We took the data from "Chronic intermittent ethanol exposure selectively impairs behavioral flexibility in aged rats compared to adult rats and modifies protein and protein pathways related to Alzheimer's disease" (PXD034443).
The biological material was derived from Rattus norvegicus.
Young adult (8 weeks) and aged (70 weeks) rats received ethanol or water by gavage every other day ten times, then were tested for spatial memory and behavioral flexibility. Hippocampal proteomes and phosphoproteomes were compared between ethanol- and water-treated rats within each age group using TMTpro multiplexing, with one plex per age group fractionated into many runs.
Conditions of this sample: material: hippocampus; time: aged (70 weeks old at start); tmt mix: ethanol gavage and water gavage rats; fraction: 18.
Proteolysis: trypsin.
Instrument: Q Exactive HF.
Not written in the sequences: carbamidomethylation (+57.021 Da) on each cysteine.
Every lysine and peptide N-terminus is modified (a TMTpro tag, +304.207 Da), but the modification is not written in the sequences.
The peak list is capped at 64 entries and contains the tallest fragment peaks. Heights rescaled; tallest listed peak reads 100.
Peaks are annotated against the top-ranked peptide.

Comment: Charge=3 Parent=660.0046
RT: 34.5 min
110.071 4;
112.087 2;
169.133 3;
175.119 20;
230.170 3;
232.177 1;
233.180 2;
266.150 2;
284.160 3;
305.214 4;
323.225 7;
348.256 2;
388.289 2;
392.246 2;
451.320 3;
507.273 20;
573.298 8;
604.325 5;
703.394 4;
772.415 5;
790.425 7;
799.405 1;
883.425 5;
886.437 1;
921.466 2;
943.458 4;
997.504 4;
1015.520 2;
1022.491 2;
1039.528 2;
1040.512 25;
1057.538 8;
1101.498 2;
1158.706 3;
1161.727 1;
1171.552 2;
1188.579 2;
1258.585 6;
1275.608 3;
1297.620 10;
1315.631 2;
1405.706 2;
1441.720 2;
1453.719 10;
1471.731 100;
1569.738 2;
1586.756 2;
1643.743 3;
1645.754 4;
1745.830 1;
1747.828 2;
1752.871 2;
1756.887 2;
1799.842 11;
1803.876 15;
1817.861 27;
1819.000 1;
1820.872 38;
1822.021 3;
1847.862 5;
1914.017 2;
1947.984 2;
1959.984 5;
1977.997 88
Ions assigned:
mz,ion
175.119,y1
573.298,y5
1057.538,y10
1188.579,y11
1275.608,y12
1471.731,y14
1586.756,y15
392.246,b1
507.273,b2
604.325,b3
703.394,b4
790.425,b5
921.466,b6
1405.706,b11
1803.876,b15
799.405,y7-NH3
886.437,y8-NH3
943.458,y9-NH3
1039.528,y10-H2O
1040.512,y10-NH3
1171.552,y11-NH3
1258.585,y12-NH3
1453.719,y14-H2O
1569.738,y15-NH3
772.415,b5-H2O
1977.997,parent
266.150,int. PVS-H2O
284.160,int. PVS
112.087,R-NH3 immonium
305.214,whole tag
Possible sequences:
* SDPVSMPGSSRPVSDR	0.99
Mods: only the fixed ones; Calculated monoisotopic mass: 1976.9910 Da; Mass error: +0.5 ppm; Explained intensity: 68%; Bonds covered: 8 of 15; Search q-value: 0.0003; Precursor neutral mass: 1976.992 Da